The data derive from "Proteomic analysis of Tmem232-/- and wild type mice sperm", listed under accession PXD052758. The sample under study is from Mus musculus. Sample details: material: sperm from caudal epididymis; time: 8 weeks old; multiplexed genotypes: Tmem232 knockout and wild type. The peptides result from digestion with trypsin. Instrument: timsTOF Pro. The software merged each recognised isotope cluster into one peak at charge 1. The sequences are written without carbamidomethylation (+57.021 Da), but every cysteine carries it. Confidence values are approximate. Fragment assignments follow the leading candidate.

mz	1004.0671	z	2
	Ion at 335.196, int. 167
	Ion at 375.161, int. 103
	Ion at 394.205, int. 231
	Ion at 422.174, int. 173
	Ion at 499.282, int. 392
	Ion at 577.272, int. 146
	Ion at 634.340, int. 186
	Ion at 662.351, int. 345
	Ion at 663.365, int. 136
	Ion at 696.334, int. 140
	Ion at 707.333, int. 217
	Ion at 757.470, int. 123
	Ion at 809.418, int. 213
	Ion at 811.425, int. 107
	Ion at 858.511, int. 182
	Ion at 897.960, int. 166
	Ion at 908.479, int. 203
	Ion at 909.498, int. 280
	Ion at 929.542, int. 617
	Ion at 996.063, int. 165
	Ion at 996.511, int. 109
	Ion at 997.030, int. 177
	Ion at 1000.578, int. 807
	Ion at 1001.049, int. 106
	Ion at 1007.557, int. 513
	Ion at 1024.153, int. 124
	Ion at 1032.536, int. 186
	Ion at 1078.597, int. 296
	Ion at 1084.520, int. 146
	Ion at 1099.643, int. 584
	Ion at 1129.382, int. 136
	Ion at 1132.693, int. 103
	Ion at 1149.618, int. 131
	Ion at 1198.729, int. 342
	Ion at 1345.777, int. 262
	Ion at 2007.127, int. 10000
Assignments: y6 = 757.470 | y7 = 858.511 | y8 = 929.542 | y9 = 1000.578 | y10 = 1099.643 | y11 = 1198.729 | y12 = 1345.777 | b4 = 499.282 | b5 = 662.351 | b6 = 809.418 | b7 = 908.479 | b8 = 1007.557 | b9 = 1078.597 | b10 = 1149.618 | precursor = 2007.127
Sequence: LKQEYFVVAATLQDIIR (99%)
Monoisotopic mass: 2006.1201 Da; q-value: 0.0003